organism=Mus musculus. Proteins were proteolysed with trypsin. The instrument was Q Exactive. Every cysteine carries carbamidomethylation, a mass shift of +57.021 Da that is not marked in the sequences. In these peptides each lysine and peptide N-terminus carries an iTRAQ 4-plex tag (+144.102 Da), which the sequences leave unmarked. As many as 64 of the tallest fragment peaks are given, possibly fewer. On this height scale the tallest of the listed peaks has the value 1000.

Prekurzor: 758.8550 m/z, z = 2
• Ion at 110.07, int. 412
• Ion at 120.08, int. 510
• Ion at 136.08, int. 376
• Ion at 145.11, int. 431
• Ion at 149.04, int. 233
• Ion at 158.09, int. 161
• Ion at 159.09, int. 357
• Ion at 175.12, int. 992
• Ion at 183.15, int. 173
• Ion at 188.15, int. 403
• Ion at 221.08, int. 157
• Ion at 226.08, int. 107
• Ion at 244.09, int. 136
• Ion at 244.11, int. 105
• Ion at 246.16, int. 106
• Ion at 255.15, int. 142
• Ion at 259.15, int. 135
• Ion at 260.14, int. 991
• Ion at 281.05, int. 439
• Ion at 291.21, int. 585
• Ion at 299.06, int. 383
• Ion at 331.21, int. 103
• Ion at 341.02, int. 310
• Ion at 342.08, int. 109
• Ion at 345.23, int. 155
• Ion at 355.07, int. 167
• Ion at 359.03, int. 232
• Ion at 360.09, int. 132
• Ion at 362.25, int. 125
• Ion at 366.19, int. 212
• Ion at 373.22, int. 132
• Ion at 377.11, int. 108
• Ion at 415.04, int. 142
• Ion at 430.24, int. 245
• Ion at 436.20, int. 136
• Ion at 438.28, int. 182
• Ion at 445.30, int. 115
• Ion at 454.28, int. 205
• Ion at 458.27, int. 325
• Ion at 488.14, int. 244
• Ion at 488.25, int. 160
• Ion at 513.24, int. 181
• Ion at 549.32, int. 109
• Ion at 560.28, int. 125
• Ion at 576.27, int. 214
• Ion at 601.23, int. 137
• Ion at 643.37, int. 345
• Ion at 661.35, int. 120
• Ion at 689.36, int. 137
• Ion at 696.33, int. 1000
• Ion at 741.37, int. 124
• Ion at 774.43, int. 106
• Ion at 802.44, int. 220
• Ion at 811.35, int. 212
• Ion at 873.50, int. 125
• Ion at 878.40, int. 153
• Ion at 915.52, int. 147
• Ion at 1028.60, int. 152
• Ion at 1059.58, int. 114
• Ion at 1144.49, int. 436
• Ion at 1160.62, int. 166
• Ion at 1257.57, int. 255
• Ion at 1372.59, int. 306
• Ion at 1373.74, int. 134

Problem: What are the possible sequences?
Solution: DIGFEDGWFMR 99%

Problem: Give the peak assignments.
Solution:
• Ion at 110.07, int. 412 ?
• Ion at 120.08, int. 510 immonium F
• Ion at 136.08, int. 376 ?
• Ion at 145.11, int. 431 intact tag
• Ion at 149.04, int. 233 ?
• Ion at 158.09, int. 161 y1-NH3
• Ion at 159.09, int. 357 immonium W
• Ion at 175.12, int. 992 y1
• Ion at 183.15, int. 173 ?
• Ion at 188.15, int. 403 ?
• Ion at 221.08, int. 157 ?
• Ion at 226.08, int. 107 ?
• Ion at 244.09, int. 136 ?
• Ion at 244.11, int. 105 ?
• Ion at 246.16, int. 106 ?
• Ion at 255.15, int. 142 ?
• Ion at 259.15, int. 135 ?
• Ion at 260.14, int. 991 b1
• Ion at 281.05, int. 439 ?
• Ion at 291.21, int. 585 ?
• Ion at 299.06, int. 383 ?
• Ion at 331.21, int. 103 ?
• Ion at 341.02, int. 310 ?
• Ion at 342.08, int. 109 ?
• Ion at 345.23, int. 155 a2
• Ion at 355.07, int. 167 ?
• Ion at 359.03, int. 232 ?
• Ion at 360.09, int. 132 ?
• Ion at 362.25, int. 125 ?
• Ion at 366.19, int. 212 ?
• Ion at 373.22, int. 132 b2
• Ion at 377.11, int. 108 ?
• Ion at 415.04, int. 142 ?
• Ion at 430.24, int. 245 b3
• Ion at 436.20, int. 136 y3-NH3
• Ion at 438.28, int. 182 ?
• Ion at 445.30, int. 115 ?
• Ion at 454.28, int. 205 ?
• Ion at 458.27, int. 325 ?
• Ion at 488.14, int. 244 ?
• Ion at 488.25, int. 160 ?
• Ion at 513.24, int. 181 ?
• Ion at 549.32, int. 109 ?
• Ion at 560.28, int. 125 ?
• Ion at 576.27, int. 214 ?
• Ion at 601.23, int. 137 ?
• Ion at 643.37, int. 345 ?
• Ion at 661.35, int. 120 ?
• Ion at 689.36, int. 137 ?
• Ion at 696.33, int. 1000 y5
• Ion at 741.37, int. 124 ?
• Ion at 774.43, int. 106 ?
• Ion at 802.44, int. 220 ?
• Ion at 811.35, int. 212 y6
• Ion at 873.50, int. 125 ?
• Ion at 878.40, int. 153 b7
• Ion at 915.52, int. 147 ?
• Ion at 1028.60, int. 152 ?
• Ion at 1059.58, int. 114 ?
• Ion at 1144.49, int. 436 y9
• Ion at 1160.62, int. 166 ?
• Ion at 1257.57, int. 255 y10
• Ion at 1372.59, int. 306 ?
• Ion at 1373.74, int. 134 ?

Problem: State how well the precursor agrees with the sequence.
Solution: Taking 758.8542 as the calculated m/z, the error equals +1.1 ppm.

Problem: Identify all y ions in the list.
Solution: y1, y5, y6, y9 and y10.